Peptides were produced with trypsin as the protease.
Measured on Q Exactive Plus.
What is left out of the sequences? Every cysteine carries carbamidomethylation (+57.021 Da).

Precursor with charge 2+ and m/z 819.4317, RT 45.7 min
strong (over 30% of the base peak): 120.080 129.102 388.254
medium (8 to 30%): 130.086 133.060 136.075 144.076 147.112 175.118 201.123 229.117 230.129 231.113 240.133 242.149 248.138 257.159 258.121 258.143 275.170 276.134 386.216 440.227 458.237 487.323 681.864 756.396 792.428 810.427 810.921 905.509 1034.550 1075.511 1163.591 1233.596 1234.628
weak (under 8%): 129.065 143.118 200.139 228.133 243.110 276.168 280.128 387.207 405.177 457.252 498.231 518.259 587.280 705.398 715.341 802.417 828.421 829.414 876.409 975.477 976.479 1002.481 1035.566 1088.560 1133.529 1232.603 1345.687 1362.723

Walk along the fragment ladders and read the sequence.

A precursor at m/z 819.4317 with charge 2+ means a neutral mass of 1636.849 Da.

The y series is read from the C-terminus and starts from water plus a proton (19.018):
y1 147.112: +128.094 = K
y2 275.170: +128.058 = Q
y3 388.254: +113.084 = L/I
y4 487.323: +99.069 = V
y6 705.398: +218.075 = maybe A + M(+15.99), or M + S; order not shown
y7 792.428: +87.030 = S
y8 905.509: +113.081 = L/I
y9 1034.550: +129.041 = E
y10 1163.591: +129.041 = E
y11 1234.628: +71.037 = A
y12 1362.723: +128.095 = K
From the end of the y ladder to the whole peptide (MH+): 275.13 = maybe F + Q, or K + M(+15.99); order not shown

Putting the steps together: {275.13}KAEELS{218.075}VLQK. This is not a full sequence. Read L as L or I.

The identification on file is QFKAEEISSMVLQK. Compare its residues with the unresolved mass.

Gap 275.13 -> QF (275.127)
Gap 218.075 -> SM (218.073)
The peptide's calculated mass is 1636.849 Da.

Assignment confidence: 99%
Annotation: {"y1": 147.112, "y2": 275.170, "y3": 388.254, "y4": 487.323, "y6": 705.398, "y7": 792.428, "y8": 905.509, "y9": 1034.550, "y10": 1163.591, "y11": 1234.628, "y12": 1362.723, "y12 2+": 681.864, "b2": 276.134, "y1-H2O": 129.102, "y1-NH3": 130.086, "y2-H2O": 257.159, "y2-NH3": 258.143, "b2-H2O": 258.121, "b3-H2O": 386.216, "b4-H2O": 457.252, "b4-NH3": 458.237, "b5-NH3": 587.280, "b6-H2O": 715.341, "b7-H2O": 828.421, "b9-H2O": 1002.481, "b10-H2O": 1133.529, "b11-H2O": 1232.603, "b12-H2O": 1345.687, "a2": 248.138, "precursor-H2O 2+": 810.427, "precursor-NH3 2+": 810.921, "KA internal": 200.139, "IS internal": 201.123, "MV internal": 231.113, "LQ internal": 242.149, "FK internal": 276.168, "SSMV internal": 405.177, "imm F": 120.080, "b11-H2O M+1": 1233.596}